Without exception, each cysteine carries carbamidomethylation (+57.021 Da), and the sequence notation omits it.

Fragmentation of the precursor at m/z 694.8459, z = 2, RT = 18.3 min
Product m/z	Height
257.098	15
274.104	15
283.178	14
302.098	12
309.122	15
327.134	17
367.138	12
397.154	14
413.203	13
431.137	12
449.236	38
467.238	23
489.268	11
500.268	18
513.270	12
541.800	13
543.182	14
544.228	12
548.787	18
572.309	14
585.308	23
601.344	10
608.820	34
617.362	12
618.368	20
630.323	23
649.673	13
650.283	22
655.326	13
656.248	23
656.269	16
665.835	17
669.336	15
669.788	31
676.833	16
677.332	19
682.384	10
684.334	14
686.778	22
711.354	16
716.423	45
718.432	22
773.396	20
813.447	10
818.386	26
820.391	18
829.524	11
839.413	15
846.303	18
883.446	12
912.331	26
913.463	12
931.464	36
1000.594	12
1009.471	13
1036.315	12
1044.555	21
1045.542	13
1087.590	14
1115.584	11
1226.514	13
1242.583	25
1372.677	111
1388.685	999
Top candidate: EGSAILMHTSSQK
Assignment confidence: very likely
Also possible: none found
PTMs: none
Chemical formula: C57H97N17O21S
Calculated monoisotopic mass: 1387.6766 Da
Intensity explained: 58%
Bonds covered: 8 of 12
Order not shown by the fragments: G2-S3, M7-H8, S10-Q12
Explained peaks:
  274.104 b3
  327.134 b4-H2O
  449.236 y4
  630.323 y12++
  669.336 y6-H2O
  684.334 b7-H2O
  818.386 y7
  839.413 b8
  913.463 y8-H2O
  931.464 y8
  1009.471 b10-H2O
  1044.555 y9
  1115.584 y10
  1242.583 b12
  1388.685 precursor

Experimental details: The origin of the sample is Arabidopsis thaliana. Sample conditions: material: flower buds; treatment: pull-down with RFP-Trap; extract: formaldehyde cross-linked RFP-Trap immunoprecipitate. Protease used: trypsin. Acquisition instrument: timsTOF Pro 2.